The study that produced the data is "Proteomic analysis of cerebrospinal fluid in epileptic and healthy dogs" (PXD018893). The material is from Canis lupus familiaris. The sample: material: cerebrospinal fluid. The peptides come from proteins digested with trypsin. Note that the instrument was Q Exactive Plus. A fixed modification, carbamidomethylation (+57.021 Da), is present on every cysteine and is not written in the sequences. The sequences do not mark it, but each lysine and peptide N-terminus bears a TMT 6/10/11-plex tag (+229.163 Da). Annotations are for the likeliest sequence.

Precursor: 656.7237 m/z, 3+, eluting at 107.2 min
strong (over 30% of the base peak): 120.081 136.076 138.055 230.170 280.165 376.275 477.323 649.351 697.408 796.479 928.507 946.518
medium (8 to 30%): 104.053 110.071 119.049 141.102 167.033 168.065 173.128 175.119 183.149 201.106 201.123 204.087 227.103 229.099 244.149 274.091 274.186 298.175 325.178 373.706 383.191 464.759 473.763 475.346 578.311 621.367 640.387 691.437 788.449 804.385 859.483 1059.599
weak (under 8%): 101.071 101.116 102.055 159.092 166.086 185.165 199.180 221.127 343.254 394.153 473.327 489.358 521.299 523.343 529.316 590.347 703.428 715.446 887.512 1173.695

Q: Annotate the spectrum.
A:
* 376.275 = y1
* 477.323 = y2
* 640.387 = y3
* 697.408 = y4
* 796.479 = y5
* 578.311 = b3
* 649.351 = b4
* 859.483 = b6
* 946.518 = b7
* 1059.599 = b8
* 928.507 = b7-H2O
* 173.128 = internal LS-CO
* 201.123 = internal LS
* 280.165 = internal PLS-H2O
* 298.175 = internal PLS
* 101.071 = immonium Q
* 136.076 = immonium Y
* 230.170 = whole tag

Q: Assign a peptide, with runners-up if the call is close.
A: YGQAPLSLLVGYTK (0.99)